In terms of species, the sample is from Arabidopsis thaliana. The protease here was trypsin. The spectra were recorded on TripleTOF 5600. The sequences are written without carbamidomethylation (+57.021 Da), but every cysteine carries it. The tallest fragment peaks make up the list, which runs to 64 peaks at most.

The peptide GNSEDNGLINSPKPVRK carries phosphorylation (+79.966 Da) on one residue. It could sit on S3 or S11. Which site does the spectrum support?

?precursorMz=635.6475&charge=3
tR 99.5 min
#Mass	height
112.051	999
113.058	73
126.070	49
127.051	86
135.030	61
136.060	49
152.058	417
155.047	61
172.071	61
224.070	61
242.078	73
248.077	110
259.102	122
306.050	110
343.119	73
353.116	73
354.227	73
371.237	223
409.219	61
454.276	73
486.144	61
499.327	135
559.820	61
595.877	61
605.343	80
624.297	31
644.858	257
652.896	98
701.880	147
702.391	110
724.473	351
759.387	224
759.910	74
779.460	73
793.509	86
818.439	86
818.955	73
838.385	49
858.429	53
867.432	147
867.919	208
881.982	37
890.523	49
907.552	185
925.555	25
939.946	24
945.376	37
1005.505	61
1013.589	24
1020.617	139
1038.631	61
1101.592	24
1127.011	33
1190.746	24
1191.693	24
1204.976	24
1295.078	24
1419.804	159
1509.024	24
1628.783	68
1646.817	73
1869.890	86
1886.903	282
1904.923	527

The peptide is GNSEDNGLINS(ph)PKPVRK; the site is S11. Looking at y(11) 2+ at 644.858, y(12) 2+ at 701.880 and y(13) 2+ at 759.387, the match is with S11, not with S3.

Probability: 99%
Peak identities: {"499.33": "y(4)", "724.47": "y(6)", "1005.51": "y(8)", "644.86": "y(11) 2+", "701.88": "y(12) 2+", "759.39": "y(13) 2+", "1646.82": "y(14)", "867.43": "y(15) 2+", "172.07": "b(2)", "259.10": "b(3)", "354.23": "y(6)-NH3 2+", "793.51": "y(7)-H3PO4", "907.55": "y(8)-H3PO4", "454.28": "y(8)-H3PO4 2+", "1020.62": "y(9)-H3PO4", "1101.59": "y(9)-NH3", "1190.75": "y(11)-H3PO4", "595.88": "y(11)-H3PO4 2+", "652.90": "y(12)-H3PO4 2+", "1419.80": "y(13)-H3PO4", "1628.78": "y(14)-H2O", "818.44": "y(15)-H3PO4 2+", "858.43": "y(15)-H2O 2+", "155.05": "b(2)-NH3", "242.08": "b(3)-NH3", "486.14": "b(5)-NH3"}